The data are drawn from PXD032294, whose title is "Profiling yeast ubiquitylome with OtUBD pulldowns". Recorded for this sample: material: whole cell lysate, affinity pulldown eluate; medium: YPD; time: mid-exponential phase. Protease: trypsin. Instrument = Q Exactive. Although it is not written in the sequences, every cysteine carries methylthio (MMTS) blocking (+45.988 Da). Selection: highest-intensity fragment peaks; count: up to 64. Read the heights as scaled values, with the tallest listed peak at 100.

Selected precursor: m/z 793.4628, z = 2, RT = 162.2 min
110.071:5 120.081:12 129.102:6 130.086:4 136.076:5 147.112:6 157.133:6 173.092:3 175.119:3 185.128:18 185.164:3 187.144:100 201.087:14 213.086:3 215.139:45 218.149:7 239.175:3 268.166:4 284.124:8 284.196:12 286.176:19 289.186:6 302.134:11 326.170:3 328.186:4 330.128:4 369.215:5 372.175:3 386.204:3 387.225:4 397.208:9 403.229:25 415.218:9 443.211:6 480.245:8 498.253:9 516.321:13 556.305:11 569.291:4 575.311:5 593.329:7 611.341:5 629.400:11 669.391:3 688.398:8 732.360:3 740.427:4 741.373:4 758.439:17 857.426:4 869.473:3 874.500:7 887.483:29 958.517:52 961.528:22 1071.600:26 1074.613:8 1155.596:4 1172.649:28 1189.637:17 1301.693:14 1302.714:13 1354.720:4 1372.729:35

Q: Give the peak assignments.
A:
- 157.133: a(2)
- 175.119: y(1)
- 185.128: b(2)
- 284.196: b(3)
- 575.311: y(5)
- 688.398: y(6)
- 874.500: y(8)
- 961.528: y(9)
- 1074.613: y(10)
- 1189.637: y(11)
- 1302.714: y(12)

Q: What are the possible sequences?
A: LAVIDISSVLAESIR [firm]

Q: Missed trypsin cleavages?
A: There are none.